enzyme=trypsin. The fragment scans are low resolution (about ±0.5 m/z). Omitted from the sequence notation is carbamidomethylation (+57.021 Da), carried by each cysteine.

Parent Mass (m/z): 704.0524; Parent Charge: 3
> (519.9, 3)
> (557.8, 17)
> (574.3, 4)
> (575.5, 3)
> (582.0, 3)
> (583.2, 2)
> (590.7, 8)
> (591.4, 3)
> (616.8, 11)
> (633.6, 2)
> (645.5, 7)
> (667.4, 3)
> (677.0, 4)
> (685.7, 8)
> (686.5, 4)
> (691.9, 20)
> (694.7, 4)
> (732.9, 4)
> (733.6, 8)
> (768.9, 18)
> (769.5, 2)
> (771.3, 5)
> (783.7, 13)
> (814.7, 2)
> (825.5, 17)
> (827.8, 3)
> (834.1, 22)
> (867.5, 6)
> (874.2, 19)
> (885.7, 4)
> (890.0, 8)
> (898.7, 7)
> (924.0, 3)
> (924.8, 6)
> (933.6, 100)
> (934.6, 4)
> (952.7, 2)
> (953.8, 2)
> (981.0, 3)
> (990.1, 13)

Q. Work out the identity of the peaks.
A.
  667.4 y6
  633.6 y11++
  677.0 y12++ +S
  733.6 y13++ +I
  768.9 y14++ +A
  825.5 y15++ +I
  890.0 y16++ +E
  933.6 y17++ +S
  990.1 y18++ +L
  574.3 b5
  645.5 b6 +A
  867.5 y8-H2O

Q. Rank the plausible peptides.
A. MLSEIAISDEK[Label:13C(6)15N(2)]AFAQLVTK[Label:13C(6)15N(2)]
Confidence: confident

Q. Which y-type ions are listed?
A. y6, y11, y12, y13, y14, y15, y16, y17 and y18.